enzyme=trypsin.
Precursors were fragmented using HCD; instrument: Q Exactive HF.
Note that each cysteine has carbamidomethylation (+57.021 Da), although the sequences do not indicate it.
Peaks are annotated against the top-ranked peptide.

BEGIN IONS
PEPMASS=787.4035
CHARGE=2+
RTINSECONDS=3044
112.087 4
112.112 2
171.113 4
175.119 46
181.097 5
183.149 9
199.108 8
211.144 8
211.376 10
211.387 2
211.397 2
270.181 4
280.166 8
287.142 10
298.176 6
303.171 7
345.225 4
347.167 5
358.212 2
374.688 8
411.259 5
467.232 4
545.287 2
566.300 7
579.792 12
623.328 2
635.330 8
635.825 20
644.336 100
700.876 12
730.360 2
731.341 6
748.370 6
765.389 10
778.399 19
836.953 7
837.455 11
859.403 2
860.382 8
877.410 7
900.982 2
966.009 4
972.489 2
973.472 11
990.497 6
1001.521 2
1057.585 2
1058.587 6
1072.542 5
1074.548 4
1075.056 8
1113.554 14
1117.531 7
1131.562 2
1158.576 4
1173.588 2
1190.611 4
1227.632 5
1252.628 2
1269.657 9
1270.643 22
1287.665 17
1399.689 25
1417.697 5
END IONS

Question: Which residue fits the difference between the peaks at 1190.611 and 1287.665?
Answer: The gap comes to 97.054. The residue that fits is proline (P), residue mass 97.053.

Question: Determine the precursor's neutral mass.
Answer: 1572.792 Da, found by subtracting 1.00728 from the m/z and multiplying the difference by 2.

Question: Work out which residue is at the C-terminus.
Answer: That is arginine (R).

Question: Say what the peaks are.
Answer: y1+ +R = 175.12, y3+ +GD = 347.17, y7+ = 748.37, y7++ = 374.69, y8+ +E = 877.41, y9+ +I = 990.50, y10++ +V = 545.29, y11+ +T = 1190.61, y12+ +P = 1287.67, y12++ = 644.34, y13++ +I = 700.88, b2+ +(+42.01)-MI = 287.14, b11+ = 1227.63, b13+ +GD = 1399.69, y7-H2O+ = 730.36, y7-NH3+ = 731.34, y8-H2O+ = 859.40, y8-NH3+ = 860.38, y9-H2O+ = 972.49, y9-NH3+ = 973.47, y10-NH3+ = 1072.54, y11-NH3+ = 1173.59, y12-H2O+ = 1269.66, y12-NH3+ = 1270.64, y12-H2O++ = 635.33, y12-NH3++ = 635.83, b4-H2O+ = 467.23, b5-H2O+ = 566.30, p-H2O++ = 778.40, internal PT-CO = 171.11, internal PT-H2O = 181.10, internal IP-CO = 183.15, internal PT = 199.11, internal IP = 211.14, internal PTV-H2O = 280.17, internal PTV = 298.18, internal IPTV = 411.26, imm R-NH3 = 112.09

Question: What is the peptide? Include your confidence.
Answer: (+42.01)-MIPTVIETSGRGDR, probability 0.99

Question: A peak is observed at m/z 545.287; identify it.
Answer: m/z 545.287 is labelled y10++, which refers to the last 10 residues (VIETSGRGDR), charge 2+.

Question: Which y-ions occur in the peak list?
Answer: y1, y3, y7, y8, y9, y10, y11, y12 and y13.

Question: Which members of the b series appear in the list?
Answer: b2, b11 and b13.

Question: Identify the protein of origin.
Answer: ATP-dependent Clp protease proteolytic subunit 1 (clpP1, P54416), residues 1 to 14.